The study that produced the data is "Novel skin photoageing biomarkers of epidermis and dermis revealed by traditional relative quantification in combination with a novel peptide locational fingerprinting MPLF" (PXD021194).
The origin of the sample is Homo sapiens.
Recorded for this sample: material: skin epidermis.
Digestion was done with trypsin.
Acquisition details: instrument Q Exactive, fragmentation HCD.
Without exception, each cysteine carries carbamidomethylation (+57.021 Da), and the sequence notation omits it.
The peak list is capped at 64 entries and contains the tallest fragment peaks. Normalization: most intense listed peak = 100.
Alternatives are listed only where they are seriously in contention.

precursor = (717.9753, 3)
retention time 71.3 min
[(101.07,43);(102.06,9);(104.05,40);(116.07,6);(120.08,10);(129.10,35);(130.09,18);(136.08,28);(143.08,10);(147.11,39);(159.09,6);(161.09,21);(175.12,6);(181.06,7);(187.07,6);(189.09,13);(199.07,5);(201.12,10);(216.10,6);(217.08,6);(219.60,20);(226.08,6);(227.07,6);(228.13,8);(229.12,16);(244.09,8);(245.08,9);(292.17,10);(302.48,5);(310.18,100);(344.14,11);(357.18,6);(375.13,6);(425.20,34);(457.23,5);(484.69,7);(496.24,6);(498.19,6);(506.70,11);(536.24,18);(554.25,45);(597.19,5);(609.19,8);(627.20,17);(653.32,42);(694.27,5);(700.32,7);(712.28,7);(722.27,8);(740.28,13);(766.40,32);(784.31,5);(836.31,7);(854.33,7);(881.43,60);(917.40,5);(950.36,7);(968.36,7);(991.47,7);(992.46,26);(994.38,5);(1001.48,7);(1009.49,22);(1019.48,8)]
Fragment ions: 101.07: imm(Q) | 102.06: imm(E) | 104.05: imm(M) | 129.10: y1-H2O | 130.09: y1-NH3 | 136.08: imm(Y) | 147.11: y1 | 161.09: a2 | 189.09: b2 | 201.12: int(DL-CO) | 216.10: int(SQ) | 217.08: int(ED-CO) | 227.07: int(ED-H2O) | 228.13: int(LN) | 229.12: int(DL) | 244.09: int(QD) | 245.08: int(ED) | 292.17: y2-H2O | 310.18: y2 | 344.14: int(VED) | 357.18: int(QDL) | 375.13: int(MQD) | 425.20: y3 | 457.23: int(DLVE) | 496.24: y8-H2O++ | 536.24: y4-H2O | 554.25: y4 | 653.32: y5 | 766.40: y6 | 784.31: b7 | 881.43: y7 | 991.47: y8-H2O | 992.46: y8-NH3 | 994.38: b9-H2O | 1009.49: y8
Peptide: TSQNSELNNMQDLVEDYK + an aluminium ion in place of three protons (+23.958 Da) (site open) [90%]
Source protein: Keratin, type II cytoskeletal 2 epidermal (KRT2, P35908) | Protein positions: 248-265 | Species: Homo sapiens | Measured neutral mass: 2150.904 Da